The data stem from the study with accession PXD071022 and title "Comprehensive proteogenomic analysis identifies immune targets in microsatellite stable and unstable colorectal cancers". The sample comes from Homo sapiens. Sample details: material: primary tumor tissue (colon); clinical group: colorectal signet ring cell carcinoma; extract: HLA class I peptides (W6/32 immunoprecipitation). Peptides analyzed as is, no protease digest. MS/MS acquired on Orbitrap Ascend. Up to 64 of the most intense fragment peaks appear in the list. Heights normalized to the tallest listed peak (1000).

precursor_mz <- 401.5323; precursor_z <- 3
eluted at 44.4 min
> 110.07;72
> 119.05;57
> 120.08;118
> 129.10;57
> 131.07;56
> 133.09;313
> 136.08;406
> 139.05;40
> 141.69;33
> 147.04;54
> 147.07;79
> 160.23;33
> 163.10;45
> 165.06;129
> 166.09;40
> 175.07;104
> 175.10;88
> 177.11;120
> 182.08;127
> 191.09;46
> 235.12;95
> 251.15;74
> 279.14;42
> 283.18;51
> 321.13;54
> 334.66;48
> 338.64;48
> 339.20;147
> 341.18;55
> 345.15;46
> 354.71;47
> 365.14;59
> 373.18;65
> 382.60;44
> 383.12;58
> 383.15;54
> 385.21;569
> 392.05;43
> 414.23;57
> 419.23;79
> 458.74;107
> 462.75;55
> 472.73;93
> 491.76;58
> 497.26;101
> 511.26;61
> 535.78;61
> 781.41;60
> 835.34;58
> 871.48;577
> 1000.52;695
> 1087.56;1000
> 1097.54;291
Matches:
- DSETRRLYY | 0.99
Mods: none | Elemental formula: C52H79N15O18 | Theoretical neutral mass: 1201.5728 Da | Precursor mass error: +1.9 ppm | Share of listed intensity explained: 45% | Bonds covered: 6 of 8 | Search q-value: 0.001 | Species: Homo sapiens | Neutral mass: 1201.575 Da | Order taken from the database: T4-R6
Ion assignments:
136.08 imm. Y
175.07 a2
182.08 y1
345.15 y2
373.18 b6^2+
491.76 y7-H2O^2+
511.26 b8^2+
871.48 y6
1000.52 y7
1087.56 y8